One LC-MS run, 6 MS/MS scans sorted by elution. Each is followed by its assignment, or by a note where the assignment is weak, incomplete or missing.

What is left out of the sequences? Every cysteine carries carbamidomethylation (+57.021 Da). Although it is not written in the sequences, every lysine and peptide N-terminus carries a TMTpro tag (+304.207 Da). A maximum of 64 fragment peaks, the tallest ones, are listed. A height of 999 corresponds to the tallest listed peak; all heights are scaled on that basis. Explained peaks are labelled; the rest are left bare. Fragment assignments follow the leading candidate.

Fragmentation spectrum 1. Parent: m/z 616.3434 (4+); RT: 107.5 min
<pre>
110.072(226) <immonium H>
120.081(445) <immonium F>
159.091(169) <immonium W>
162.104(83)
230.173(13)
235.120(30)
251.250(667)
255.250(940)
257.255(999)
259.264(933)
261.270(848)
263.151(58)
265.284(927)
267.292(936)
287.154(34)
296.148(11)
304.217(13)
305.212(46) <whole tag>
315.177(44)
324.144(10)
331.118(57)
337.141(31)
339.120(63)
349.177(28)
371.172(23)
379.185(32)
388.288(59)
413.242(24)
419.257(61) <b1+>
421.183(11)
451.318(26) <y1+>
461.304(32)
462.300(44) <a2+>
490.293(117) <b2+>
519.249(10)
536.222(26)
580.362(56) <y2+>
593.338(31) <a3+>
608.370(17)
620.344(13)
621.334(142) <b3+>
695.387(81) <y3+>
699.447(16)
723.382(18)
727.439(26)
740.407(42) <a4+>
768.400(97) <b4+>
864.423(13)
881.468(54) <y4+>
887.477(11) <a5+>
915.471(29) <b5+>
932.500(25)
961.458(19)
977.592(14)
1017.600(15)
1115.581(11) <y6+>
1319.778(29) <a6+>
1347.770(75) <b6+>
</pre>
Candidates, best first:
1. NAMFFKPHWDEK: high
Elemental formula: C97[13C]21H175N21[15N]6O27S | Calculated mass: 2461.3398 Da | Precursor mass error: +1.9 ppm | Bond coverage: 10 of 11 | Precursor neutral mass: 2461.344 Da | Peptide ends: one end was not made by the enzyme | Order not shown by the fragments: P7-H8

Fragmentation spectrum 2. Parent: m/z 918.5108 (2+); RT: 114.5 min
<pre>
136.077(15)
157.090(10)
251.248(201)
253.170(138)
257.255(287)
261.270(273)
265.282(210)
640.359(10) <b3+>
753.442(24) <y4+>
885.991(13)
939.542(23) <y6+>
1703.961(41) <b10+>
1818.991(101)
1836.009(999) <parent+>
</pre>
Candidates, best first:
1. TFSWASVTSKN: fairly high
Elemental formula: C71[13C]14H132N16[15N]4O24 | Calculated mass: 1835.0074 Da | Precursor mass error: -0.2 ppm | Bond coverage: 4 of 10 | Precursor neutral mass: 1835.007 Da | Peptide ends: one end was not made by the enzyme | Order not shown by the fragments: T1-S3, W4-A5, S6-V7, T8-K10

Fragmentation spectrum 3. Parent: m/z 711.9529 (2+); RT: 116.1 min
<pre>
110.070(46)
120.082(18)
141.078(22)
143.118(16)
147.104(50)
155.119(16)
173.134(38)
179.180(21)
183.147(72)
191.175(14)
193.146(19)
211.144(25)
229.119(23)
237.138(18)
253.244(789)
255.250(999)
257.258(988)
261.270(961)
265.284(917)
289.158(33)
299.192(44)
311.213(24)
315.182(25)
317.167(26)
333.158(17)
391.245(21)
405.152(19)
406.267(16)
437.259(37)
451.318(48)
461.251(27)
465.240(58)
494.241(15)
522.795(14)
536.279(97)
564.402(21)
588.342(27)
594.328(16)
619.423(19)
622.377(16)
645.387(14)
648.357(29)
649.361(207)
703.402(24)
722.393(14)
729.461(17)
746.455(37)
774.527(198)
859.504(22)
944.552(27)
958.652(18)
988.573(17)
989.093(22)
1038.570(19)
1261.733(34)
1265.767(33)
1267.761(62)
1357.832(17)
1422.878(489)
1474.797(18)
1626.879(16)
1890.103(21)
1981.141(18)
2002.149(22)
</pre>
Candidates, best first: no peptide assigned
Precursor neutral mass: 1421.891 Da

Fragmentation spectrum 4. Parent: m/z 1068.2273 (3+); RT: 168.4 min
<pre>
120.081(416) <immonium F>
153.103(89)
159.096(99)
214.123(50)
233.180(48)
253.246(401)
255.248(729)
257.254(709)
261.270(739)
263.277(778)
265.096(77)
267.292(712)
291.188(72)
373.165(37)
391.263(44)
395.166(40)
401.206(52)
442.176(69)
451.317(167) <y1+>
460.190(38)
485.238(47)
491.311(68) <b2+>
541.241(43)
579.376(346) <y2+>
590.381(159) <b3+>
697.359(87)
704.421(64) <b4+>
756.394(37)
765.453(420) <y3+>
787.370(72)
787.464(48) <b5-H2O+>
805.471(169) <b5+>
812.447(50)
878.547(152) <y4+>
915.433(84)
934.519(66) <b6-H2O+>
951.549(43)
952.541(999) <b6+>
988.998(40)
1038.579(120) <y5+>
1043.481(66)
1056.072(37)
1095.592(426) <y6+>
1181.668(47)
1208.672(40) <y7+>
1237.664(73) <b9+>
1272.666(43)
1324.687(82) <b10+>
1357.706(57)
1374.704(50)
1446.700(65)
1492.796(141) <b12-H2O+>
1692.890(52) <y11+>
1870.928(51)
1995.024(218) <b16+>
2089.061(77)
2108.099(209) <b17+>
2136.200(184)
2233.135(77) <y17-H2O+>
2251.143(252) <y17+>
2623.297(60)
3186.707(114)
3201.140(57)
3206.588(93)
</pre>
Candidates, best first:
1. SVVNTFPMGSSVLDQQLGCLWQK: high
Elemental formula: C130[13C]14H230N32[15N]4O41S2 | Calculated mass: 3201.6812 Da | Precursor mass error: -6.6 ppm | Bond coverage: 15 of 22 | Precursor neutral mass: 3201.660 Da | Peptide ends: one end was not made by the enzyme | Order not shown by the fragments: S1-V2, P7-G9, S11-V12, L13-Q16

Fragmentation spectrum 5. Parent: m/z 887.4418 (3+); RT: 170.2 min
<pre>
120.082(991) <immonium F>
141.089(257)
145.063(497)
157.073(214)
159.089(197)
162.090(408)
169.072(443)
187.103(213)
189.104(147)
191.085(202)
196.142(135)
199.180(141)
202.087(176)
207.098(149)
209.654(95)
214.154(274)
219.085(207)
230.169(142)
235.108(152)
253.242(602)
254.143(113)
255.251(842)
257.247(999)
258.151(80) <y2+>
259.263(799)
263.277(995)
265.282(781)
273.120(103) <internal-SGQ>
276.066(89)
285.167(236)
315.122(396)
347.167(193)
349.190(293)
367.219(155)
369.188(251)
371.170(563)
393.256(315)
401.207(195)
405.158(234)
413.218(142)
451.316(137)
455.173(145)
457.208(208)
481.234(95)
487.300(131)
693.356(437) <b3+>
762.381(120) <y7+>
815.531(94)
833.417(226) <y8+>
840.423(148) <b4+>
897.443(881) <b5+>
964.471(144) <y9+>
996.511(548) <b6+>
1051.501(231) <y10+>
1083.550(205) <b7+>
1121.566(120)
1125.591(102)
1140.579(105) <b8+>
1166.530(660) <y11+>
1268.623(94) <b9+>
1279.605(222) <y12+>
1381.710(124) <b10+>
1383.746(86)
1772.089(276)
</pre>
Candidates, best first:
1. LCDFGVSGQLIDSMANSFVGT(-18.01)R: low
2. LCDFGVSGQLIDSMANS(-18.01)FVGTR: very low
The doubt is over which residue is modified.
Precursor neutral mass: 2659.304 Da

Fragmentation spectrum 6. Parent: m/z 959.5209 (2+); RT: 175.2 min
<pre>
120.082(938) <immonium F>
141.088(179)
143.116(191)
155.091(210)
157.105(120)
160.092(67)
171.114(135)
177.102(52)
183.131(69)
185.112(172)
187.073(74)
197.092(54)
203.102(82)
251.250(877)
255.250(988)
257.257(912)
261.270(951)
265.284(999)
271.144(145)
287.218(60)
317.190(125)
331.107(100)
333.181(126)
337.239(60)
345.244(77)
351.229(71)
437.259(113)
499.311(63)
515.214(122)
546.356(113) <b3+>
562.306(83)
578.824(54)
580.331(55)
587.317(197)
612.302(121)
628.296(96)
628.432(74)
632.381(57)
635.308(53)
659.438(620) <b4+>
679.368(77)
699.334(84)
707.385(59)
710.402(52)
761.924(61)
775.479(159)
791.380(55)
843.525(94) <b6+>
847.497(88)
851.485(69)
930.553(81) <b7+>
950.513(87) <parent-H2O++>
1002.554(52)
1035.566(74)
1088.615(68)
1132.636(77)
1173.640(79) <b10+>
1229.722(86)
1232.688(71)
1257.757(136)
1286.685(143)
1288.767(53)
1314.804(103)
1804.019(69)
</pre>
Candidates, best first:
1. ALGLPSSGEGLAFFTF: low
Precursor neutral mass: 1917.027 Da

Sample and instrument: The sample analysed here came from Cricetulus griseus. Sample details: run type: fraction series; strain: CHO-K1 GS; material: cells; extract: tryptic peptides, high pH reversed-phase fraction; fraction: fraction 4. Protease used: trypsin. Instrument used: timsTOF Pro.